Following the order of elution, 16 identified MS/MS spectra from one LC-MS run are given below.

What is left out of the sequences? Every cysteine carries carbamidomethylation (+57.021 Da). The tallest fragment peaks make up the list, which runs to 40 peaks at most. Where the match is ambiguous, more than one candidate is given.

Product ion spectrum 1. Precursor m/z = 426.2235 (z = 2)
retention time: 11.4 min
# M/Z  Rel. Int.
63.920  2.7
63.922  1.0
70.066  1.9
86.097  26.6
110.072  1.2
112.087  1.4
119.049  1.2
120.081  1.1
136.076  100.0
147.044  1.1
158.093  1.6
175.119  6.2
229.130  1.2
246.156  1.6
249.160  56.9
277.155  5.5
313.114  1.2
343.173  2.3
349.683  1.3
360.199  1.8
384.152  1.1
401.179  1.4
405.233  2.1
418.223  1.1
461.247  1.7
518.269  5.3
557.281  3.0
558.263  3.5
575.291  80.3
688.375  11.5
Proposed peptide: YLGGTNAR
Conf.: almost certain
Mass error: +3.2 ppm | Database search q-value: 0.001 | Neutral mass: 850.432 Da
Explained peaks: immonium L/I (86.097), immonium R-NH3 (112.087), immonium Y (136.076), y1-NH3 (158.093), y1 (175.119), y2-NH3 (229.130), y2 (246.156), a2 (249.160), b2 (277.155), y3-NH3 (343.173), y3 (360.199), y4 (461.247), y5 (518.269), y6-H2O (557.281), y6-NH3 (558.263), y6 (575.291), y7 (688.375)

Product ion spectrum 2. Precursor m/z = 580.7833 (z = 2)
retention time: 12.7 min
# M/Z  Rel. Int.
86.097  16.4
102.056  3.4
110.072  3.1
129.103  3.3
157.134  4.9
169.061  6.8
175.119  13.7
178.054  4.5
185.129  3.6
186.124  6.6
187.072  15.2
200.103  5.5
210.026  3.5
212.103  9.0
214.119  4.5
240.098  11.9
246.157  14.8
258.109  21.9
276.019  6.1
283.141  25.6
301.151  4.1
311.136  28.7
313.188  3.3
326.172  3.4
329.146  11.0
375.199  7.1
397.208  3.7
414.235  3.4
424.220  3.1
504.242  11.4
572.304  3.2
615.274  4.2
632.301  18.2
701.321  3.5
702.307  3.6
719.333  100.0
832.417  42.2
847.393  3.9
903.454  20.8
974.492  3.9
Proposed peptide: EGAALSQEEAR
Conf.: almost certain
Mass error: +4.4 ppm | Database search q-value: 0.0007 | Neutral mass: 1159.552 Da
Explained peaks: immonium L/I (86.097), a1 (102.056), AL-CO internal (157.134), b2-H2O (169.061), y1 (175.119), AL internal (185.129), b2 (187.072), GAA internal (200.103), b3-H2O (240.098), y2 (246.157), b3 (258.109), a4 (301.151), b4-H2O (311.136), GAAL internal (313.188), b4 (329.146), y3 (375.199), b5-H2O (424.220), y4 (504.242), y5-NH3 (615.274), y5 (632.301), y6-H2O (701.321), y6-NH3 (702.307), y6 (719.333), y7 (832.417), y8 (903.454), y9 (974.492)

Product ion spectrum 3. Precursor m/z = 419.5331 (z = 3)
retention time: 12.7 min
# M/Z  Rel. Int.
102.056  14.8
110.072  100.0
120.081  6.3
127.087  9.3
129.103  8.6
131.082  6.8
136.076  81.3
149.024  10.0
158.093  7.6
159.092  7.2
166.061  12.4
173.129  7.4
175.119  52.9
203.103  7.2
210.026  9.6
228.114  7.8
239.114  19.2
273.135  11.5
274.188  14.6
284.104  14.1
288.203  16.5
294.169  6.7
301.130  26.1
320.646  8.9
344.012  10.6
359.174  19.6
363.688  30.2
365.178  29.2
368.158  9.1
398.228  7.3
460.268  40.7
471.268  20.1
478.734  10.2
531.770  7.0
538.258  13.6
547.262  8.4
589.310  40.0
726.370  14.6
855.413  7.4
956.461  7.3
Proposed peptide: YHTEHEWVR
Conf.: almost certain
Mass error: +3.2 ppm | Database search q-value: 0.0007 | Neutral mass: 1255.577 Da
Explained peaks: immonium E (102.056), immonium H (110.072), immonium Y (136.076), y1-NH3 (158.093), immonium W (159.092), y1 (175.119), HT internal (239.114), a2 (273.135), y2 (274.188), b2 (301.130), y5 2+ (363.688), y8 3+ (365.178), HTE internal (368.158), y3 (460.268), y7 2+ (478.734), y8-H2O 2+ (538.258), y8 2+ (547.262), y4 (589.310), y5 (726.370), y6 (855.413), y7 (956.461)

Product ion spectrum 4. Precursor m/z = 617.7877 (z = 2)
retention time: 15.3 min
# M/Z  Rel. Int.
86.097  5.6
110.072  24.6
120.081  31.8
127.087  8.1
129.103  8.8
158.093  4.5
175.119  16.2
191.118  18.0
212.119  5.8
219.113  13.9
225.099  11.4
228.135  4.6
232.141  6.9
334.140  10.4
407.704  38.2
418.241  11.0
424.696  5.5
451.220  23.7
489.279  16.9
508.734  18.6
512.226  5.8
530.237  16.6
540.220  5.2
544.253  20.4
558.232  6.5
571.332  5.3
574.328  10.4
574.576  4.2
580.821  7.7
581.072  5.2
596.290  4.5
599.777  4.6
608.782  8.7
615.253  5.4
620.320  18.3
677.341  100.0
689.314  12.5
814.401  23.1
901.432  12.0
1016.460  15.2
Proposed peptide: FADSHGMASVGR
Conf.: almost certain
Mass error: +3.9 ppm | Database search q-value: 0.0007 | Neutral mass: 1233.561 Da
Explained peaks: immonium H (110.072), immonium F (120.081), y1-NH3 (158.093), y1 (175.119), a2 (191.118), b2 (219.113), SH internal (225.099), y2 (232.141), b3 (334.140), y8 2+ (407.704), y4 (418.241), y9 2+ (451.220), y5 (489.279), y10 2+ (508.734), a5 (530.237), b5-H2O (540.220), y11 2+ (544.253), b5 (558.232), precursor-H2O 2+ (608.782), b6 (615.253), y6 (620.320), y7 (677.341), y8 (814.401), y9 (901.432), y10 (1016.460)

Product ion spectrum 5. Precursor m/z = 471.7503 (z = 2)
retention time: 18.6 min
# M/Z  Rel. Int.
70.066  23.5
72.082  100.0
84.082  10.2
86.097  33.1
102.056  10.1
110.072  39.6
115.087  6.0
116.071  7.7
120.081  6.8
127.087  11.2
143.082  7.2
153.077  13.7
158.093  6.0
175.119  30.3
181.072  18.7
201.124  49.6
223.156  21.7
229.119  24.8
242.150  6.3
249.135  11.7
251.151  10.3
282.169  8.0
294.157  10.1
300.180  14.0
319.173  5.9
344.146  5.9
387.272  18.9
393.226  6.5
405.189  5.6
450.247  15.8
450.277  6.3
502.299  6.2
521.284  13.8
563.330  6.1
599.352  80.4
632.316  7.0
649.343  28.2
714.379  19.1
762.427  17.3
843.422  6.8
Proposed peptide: VEDPDLVR
Conf.: almost certain
Mass error: +4.5 ppm | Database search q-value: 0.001 | Neutral mass: 941.486 Da
Explained peaks: immonium P (70.066), immonium V (72.082), immonium L/I (86.097), immonium E (102.056), y1-NH3 (158.093), y1 (175.119), a2 (201.124), b2 (229.119), y5 2+ (300.180), b3 (344.146), y3 (387.272), y4 (502.299), y5 (599.352), y6 (714.379), y7 (843.422)

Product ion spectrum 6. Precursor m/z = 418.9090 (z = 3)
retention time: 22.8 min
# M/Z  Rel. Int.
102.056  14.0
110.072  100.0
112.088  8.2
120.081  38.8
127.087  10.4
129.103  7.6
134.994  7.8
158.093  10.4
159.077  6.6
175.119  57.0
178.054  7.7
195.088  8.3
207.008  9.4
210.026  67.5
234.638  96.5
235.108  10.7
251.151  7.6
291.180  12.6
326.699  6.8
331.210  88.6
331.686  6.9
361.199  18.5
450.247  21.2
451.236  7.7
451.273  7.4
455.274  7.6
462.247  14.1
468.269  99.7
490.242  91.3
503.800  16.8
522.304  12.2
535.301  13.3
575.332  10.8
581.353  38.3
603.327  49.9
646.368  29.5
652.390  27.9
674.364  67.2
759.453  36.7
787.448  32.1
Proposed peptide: RGFEIALHGVR
Conf.: almost certain
Mass error: +4.7 ppm | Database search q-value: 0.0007 | Neutral mass: 1253.705 Da
Explained peaks: immonium E (102.056), immonium H (110.072), immonium R-NH3 (112.088), immonium F (120.081), y1-NH3 (158.093), y1 (175.119), HG internal (195.088), y4 2+ (234.638), LH internal (251.151), y5 2+ (291.180), y6 2+ (326.699), y3 (331.210), b3 (361.199), a4 (462.247), y4 (468.269), b4 (490.242), a5 (575.332), y5 (581.353), b5 (603.327), a6 (646.368), y6 (652.390), b6 (674.364), a7 (759.453), b7 (787.448)

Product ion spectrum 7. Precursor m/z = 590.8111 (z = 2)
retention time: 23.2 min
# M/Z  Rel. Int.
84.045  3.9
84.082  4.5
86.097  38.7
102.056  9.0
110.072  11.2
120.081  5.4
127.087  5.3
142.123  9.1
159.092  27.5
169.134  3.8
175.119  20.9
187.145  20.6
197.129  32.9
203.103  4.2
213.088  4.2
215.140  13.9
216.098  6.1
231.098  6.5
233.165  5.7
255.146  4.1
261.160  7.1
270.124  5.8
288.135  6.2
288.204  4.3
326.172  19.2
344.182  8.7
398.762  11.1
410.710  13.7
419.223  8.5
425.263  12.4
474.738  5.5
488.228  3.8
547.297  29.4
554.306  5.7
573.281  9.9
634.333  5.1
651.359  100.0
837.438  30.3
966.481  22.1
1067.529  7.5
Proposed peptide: LTEWPEHIR
Conf.: almost certain
Mass error: +3.4 ppm | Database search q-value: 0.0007 | Neutral mass: 1179.608 Da
Explained peaks: immonium E-H2O (84.045), immonium L/I (86.097), immonium E (102.056), immonium H (110.072), immonium W (159.092), y1 (175.119), a2 (187.145), b2-H2O (197.129), TE-CO internal (203.103), TE-H2O internal (213.088), b2 (215.140), TE internal (231.098), y2 (288.204), b3-H2O (326.172), b3 (344.182), y6-NH3 2+ (410.710), y6 2+ (419.223), y3 (425.263), y7-H2O 2+ (474.738), y4 (554.306), y5-NH3 (634.333), y5 (651.359), y6 (837.438), y7 (966.481), y8 (1067.529)

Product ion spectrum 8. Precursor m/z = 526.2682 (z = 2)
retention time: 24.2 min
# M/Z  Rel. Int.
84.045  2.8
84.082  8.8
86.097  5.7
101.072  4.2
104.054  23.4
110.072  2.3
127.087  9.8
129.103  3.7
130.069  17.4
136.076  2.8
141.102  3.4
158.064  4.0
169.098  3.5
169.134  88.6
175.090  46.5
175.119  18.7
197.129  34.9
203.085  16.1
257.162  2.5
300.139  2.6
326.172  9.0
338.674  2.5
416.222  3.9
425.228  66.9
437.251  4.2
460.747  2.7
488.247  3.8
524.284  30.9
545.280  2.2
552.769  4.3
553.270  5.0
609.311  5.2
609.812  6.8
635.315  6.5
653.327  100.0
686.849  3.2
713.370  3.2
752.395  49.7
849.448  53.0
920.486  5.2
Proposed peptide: MAPVESYVR
Conf.: almost certain
Mass error: +4.8 ppm | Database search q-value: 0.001 | Neutral mass: 1050.522 Da
Explained peaks: immonium E-H2O (84.045), immonium M (104.054), immonium Y (136.076), AP-CO internal (141.102), AP internal (169.098), PV-CO internal (169.134), a2 (175.090), y1 (175.119), PV internal (197.129), b2 (203.085), y2-NH3 (257.162), b3 (300.139), PVE internal (326.172), y7-H2O 2+ (416.222), y7 2+ (425.228), y3 (437.251), y8 2+ (460.747), y4 (524.284), y5-H2O (635.315), y5 (653.327), y6 (752.395), y7 (849.448), y8 (920.486)

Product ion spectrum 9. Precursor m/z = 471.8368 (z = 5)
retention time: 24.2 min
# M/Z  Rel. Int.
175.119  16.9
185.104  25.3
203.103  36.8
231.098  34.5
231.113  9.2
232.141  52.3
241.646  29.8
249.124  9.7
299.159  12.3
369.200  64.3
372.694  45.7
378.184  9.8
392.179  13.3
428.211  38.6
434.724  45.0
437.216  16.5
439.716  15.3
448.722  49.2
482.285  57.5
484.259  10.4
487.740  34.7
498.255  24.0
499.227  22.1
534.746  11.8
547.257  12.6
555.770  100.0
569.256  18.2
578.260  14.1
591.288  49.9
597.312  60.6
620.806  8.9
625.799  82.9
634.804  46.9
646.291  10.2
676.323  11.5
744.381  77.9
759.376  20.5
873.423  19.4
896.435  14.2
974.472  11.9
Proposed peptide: INRNSSSHVDASLTEFDLHGR
Conf.: almost certain
Mass error: +4.8 ppm | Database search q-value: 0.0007 | Neutral mass: 2354.148 Da
Explained peaks: y1 (175.119), y3 2+ (185.104), TE-CO internal (203.103), TE internal (231.098), y2 (232.141), y4 2+ (241.646), y5 2+ (299.159), y3 (369.200), y6 2+ (372.694), y7-H2O 2+ (428.211), y7 2+ (437.216), b8-H2O 2+ (439.716), b8 2+ (448.722), y4 (482.285), y8 2+ (487.740), b9 2+ (498.255), b10-NH3 2+ (547.257), b10 2+ (555.770), b11 2+ (591.288), y5 (597.312), b12-H2O 2+ (625.799), b12 2+ (634.804), y6 (744.381), b7 (759.376), y7 (873.423), b8 (896.435), y8 (974.472)

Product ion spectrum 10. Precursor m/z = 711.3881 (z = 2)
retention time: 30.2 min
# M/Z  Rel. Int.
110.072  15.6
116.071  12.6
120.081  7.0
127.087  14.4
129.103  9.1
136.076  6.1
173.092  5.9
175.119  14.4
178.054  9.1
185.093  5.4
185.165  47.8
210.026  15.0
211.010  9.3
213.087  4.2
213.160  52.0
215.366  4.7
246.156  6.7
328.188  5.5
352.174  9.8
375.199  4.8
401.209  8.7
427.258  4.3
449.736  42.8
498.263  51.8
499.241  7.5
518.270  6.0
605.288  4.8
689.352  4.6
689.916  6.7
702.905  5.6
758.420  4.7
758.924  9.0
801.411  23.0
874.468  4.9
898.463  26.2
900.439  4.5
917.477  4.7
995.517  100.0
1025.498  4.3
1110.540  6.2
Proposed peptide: VLVDPPPVTEEAR
Conf.: almost certain
Mass error: +3.8 ppm | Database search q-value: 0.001 | Neutral mass: 1420.762 Da
Explained peaks: y1 (175.119), DP-CO internal (185.093), a2 (185.165), DP internal (213.087), b2 (213.160), y2 (246.156), LVD internal (328.188), y3 (375.199), y7 2+ (401.209), b4 (427.258), y8 2+ (449.736), y9 2+ (498.263), y5 (605.288), y7 (801.411), y8 (898.463), y9 (995.517), y10 (1110.540)

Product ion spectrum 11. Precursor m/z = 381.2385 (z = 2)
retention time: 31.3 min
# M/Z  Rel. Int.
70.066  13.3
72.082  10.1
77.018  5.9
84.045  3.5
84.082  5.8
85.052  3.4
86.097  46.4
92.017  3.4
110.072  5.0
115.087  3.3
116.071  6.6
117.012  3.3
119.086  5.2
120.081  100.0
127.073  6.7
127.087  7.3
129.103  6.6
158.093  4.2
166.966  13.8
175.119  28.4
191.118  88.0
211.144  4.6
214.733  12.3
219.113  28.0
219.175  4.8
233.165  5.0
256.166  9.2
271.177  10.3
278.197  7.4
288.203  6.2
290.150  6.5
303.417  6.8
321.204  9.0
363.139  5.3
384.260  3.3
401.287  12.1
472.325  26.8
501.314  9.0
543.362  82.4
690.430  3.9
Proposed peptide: AFAALLR
Conf.: almost certain
Mass error: +3.8 ppm | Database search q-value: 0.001 | Neutral mass: 760.462 Da
Explained peaks: immonium L/I (86.097), immonium F (120.081), y1-NH3 (158.093), y1 (175.119), a2 (191.118), b2 (219.113), AAL internal (256.166), y2-NH3 (271.177), y2 (288.203), b3 (290.150), y3-NH3 (384.260), y3 (401.287), y4 (472.325), y5 (543.362), y6 (690.430)

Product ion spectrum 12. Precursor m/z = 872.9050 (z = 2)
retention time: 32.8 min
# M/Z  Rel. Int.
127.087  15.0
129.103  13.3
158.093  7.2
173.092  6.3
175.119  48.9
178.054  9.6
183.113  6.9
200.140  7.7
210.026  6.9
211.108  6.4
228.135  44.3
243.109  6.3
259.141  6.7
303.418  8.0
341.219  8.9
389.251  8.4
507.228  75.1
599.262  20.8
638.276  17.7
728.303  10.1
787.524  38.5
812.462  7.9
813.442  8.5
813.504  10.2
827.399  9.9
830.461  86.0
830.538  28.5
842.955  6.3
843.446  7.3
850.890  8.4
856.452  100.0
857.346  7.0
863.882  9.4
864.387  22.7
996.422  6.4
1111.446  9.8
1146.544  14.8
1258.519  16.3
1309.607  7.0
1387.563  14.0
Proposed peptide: LNLEFDREEYCTR
Conf.: almost certain
Mass error: +3.9 ppm | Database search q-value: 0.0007 | Neutral mass: 1743.795 Da
Explained peaks: y1-NH3 (158.093), y1 (175.119), a2 (200.140), b2-NH3 (211.108), b2 (228.135), y2-NH3 (259.141), b3 (341.219), y7 2+ (507.228), y4 (599.262), y9 2+ (638.276), y5 (728.303), y6 (857.346), precursor-NH3 2+ (864.387), y7-NH3 (996.422), y8-NH3 (1111.446), b9 (1146.544), y9-NH3 (1258.519), b10 (1309.607), y10-NH3 (1387.563)

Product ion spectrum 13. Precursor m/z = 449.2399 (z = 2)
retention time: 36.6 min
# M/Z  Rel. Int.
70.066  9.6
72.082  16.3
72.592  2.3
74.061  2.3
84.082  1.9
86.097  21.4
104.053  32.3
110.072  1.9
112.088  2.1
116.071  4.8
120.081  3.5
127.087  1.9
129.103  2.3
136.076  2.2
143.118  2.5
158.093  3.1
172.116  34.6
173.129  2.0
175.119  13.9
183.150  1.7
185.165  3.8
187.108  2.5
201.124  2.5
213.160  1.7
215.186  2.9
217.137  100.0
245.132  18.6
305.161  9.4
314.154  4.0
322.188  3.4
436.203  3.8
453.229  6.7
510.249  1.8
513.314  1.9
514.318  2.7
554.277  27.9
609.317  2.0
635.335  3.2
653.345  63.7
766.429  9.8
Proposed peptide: MIVTMFR
Conf.: almost certain
Mass error: +4.5 ppm | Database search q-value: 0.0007 | Neutral mass: 896.465 Da
Explained peaks: immonium V (72.082), immonium T (74.061), immonium L/I (86.097), immonium M (104.053), immonium R-NH3 (112.088), immonium F (120.081), y1-NH3 (158.093), VT-CO internal (173.129), y1 (175.119), IV-CO internal (185.165), VT internal (201.124), IV internal (213.160), a2 (217.137), b2 (245.132), y2-NH3 (305.161), y2 (322.188), y3-NH3 (436.203), y3 (453.229), y4 (554.277), y5-H2O (635.335), y5 (653.345), y6 (766.429)

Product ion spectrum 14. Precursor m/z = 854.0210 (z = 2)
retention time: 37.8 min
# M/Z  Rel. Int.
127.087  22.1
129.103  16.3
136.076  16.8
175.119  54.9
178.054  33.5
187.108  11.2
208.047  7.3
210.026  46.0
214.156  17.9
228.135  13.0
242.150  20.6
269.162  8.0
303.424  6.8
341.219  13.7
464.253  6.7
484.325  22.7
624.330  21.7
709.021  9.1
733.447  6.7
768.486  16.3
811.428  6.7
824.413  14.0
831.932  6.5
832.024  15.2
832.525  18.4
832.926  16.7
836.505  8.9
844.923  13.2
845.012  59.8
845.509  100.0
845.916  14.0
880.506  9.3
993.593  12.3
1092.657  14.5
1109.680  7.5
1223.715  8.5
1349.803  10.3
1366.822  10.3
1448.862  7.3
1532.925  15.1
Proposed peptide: QLVSAVVLEQRPLVR
Conf.: highly likely
Mass error: +4.2 ppm | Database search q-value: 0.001 | Neutral mass: 1706.027 Da
Explained peaks: y1 (175.119), VS internal (187.108), a2 (214.156), b2 (242.150), b3 (341.219), y4 (484.325), y13 2+ (733.447), y6 (768.486), precursor-H2O 2+ (845.012), precursor-NH3 2+ (845.509), y7-NH3 (880.506), y8-NH3 (993.593), y9-NH3 (1092.657), y9 (1109.680), b11 (1223.715), y12-NH3 (1349.803), y12 (1366.822), y13-NH3 (1448.862), b14 (1532.925)

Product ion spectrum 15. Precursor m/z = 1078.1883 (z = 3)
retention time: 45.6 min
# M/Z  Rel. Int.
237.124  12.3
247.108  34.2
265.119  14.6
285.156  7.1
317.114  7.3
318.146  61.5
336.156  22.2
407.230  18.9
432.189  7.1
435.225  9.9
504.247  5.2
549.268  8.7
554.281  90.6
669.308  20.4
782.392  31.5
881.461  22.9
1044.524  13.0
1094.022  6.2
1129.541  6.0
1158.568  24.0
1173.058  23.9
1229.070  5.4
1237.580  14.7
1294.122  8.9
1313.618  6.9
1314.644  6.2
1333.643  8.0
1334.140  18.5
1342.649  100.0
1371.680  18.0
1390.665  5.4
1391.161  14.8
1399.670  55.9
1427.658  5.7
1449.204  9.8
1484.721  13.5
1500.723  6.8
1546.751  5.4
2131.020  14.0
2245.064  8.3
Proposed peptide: YTAVNPLESASRQEWEGGVNYVIDGHNAR
Conf.: almost certain
Mass error: +3.0 ppm | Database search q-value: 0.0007 | Neutral mass: 3231.543 Da
Explained peaks: a2 (237.124), b2-H2O (247.108), b2 (265.119), AVN internal (285.156), b3-H2O (318.146), b3 (336.156), a4 (407.230), b4 (435.225), b5 (549.268), y5 (554.281), y6 (669.308), y7 (782.392), y8 (881.461), y9 (1044.524), y19 2+ (1094.022), y20 2+ (1129.541), y10 (1158.568), y21 2+ (1173.058), y22-NH3 2+ (1229.070), y22 2+ (1237.580), y23 2+ (1294.122), y24-H2O 2+ (1333.643), y24-NH3 2+ (1334.140), y24 2+ (1342.649), y13 (1371.680), y25-H2O 2+ (1390.665), y25-NH3 2+ (1391.161), y25 2+ (1399.670), y26 2+ (1449.204), y27 2+ (1484.721), y14 (1500.723), b14 (1546.751)

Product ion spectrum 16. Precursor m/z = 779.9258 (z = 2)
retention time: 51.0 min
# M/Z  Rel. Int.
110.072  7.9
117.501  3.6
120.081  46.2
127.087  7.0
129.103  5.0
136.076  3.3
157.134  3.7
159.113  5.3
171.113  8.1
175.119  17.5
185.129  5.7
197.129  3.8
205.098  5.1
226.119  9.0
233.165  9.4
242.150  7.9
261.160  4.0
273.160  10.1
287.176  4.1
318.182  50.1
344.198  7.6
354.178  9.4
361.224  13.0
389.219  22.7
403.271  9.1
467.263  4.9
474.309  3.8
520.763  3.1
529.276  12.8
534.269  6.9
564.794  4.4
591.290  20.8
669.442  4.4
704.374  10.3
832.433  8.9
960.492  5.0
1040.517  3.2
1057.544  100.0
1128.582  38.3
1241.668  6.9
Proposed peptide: IGFIAPQQIGPFDR
Conf.: almost certain
Mass error: +4.3 ppm | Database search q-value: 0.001 | Neutral mass: 1557.837 Da
Explained peaks: immonium F (120.081), IA-CO internal (157.134), b2 (171.113), y1 (175.119), IA internal (185.129), GF internal (205.098), PQ internal (226.119), FI-CO internal (233.165), QI internal (242.150), FI internal (261.160), b3 (318.182), PQQ internal (354.178), GFIA internal (389.219), PQQI internal (467.263), y9-NH3 2+ (520.763), y9 2+ (529.276), y4 (534.269), y10 2+ (564.794), y5 (591.290), y6 (704.374), y7 (832.433), y8 (960.492), y9-NH3 (1040.517), y9 (1057.544), y10 (1128.582), y11 (1241.668)

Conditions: The sample material stems from Candidatus Nitrospira inopinata. Peptides were produced with trypsin as the protease. Instrument: Q Exactive HF (fragmentation by HCD).